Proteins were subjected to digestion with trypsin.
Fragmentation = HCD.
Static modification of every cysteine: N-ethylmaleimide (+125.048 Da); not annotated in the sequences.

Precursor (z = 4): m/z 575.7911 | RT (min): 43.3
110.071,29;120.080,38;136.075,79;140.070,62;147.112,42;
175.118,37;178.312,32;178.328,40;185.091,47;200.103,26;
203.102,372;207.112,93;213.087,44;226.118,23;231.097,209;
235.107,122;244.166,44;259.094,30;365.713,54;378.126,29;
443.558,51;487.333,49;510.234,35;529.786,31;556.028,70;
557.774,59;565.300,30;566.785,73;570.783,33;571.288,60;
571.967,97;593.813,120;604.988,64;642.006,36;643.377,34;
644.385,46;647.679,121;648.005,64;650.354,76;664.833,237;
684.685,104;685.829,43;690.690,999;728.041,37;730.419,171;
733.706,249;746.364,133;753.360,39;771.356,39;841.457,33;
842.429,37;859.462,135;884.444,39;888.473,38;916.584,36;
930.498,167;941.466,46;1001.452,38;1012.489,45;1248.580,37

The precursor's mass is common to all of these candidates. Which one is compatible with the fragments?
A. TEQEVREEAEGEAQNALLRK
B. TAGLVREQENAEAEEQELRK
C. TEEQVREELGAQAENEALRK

Best fit: C

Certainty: 0.99
Labelled peaks: y18³⁺ 690.69; a2 203.10; y19³⁺ 733.71; b2 231.10; y6 730.42; y8 930.50; y7 859.46; y17³⁺ 647.68; y11²⁺ 593.81; y15³⁺ 571.97; y12²⁺ 650.35; y16³⁺ 604.99; prec-H2O⁴⁺ 571.29; b9²⁺ 557.77; y6²⁺ 365.71; y4 487.33; b2-H2O 213.09; b12²⁺ 685.83; y1 147.11; b8 1001.45; y7-NH3 842.43; y7-H2O 841.46; y9²⁺ 529.79; y10²⁺ 565.30; internal EE 259.09; internal AQ 200.10